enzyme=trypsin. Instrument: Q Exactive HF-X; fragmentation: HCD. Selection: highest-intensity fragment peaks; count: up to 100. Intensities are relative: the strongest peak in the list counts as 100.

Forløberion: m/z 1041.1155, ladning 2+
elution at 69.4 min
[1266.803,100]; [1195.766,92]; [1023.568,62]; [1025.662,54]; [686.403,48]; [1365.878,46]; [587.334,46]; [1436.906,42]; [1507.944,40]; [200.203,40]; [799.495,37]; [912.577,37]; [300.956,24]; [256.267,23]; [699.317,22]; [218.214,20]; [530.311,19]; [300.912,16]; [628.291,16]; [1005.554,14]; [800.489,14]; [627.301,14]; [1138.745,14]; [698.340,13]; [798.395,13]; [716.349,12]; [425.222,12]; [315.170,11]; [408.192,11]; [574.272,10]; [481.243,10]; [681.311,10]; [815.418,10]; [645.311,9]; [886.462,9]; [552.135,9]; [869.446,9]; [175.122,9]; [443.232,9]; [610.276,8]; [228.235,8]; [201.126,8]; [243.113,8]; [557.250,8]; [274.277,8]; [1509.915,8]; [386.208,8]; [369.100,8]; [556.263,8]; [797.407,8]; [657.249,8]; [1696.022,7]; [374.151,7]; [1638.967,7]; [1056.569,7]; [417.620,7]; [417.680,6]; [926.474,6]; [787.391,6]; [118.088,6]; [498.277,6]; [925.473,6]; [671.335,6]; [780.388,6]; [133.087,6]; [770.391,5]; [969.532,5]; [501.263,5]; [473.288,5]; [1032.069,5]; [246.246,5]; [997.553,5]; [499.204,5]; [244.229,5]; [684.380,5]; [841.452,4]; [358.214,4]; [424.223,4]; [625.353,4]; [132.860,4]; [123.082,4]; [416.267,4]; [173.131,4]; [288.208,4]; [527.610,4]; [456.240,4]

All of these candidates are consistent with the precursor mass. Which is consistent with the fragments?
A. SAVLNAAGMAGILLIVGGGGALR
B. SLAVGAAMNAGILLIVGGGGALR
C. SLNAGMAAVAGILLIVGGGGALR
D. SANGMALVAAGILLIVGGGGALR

C
Matched ions (b and y): 16 for A, 16 for B, 26 for C and 17 for D.

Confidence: near certain
Marked peaks: 173.131 -> a2 | 175.122 -> y1 | 201.126 -> b2 | 243.113 -> NAG internal | 288.208 -> y2 | 315.170 -> b3 | 358.214 -> a4 | 374.151 -> NAGM internal | 386.208 -> b4 | 416.267 -> y4 | 425.222 -> b5-H2O | 443.232 -> b5 | 473.288 -> y5 | 530.311 -> y6 | 556.263 -> b6-H2O | 557.250 -> b6-NH3 | 574.272 -> b6 | 587.334 -> y7 | 627.301 -> b7-H2O | 628.291 -> b7-NH3 | 645.311 -> b7 | 686.403 -> y8 | 698.340 -> b8-H2O | 699.317 -> b8-NH3 | 716.349 -> b8 | 797.407 -> b9-H2O | 798.395 -> b9-NH3 | 799.495 -> y9 | 815.418 -> b9 | 886.462 -> b10 | 912.577 -> y10 | 925.473 -> b11-H2O | 926.474 -> b11-H2O isotope | 1025.662 -> y11 | 1056.569 -> b12 | 1138.745 -> y12 | 1195.766 -> y13 | 1266.803 -> y14 | 1365.878 -> y15 | 1436.906 -> y16 | 1507.944 -> y17 | 1696.022 -> y19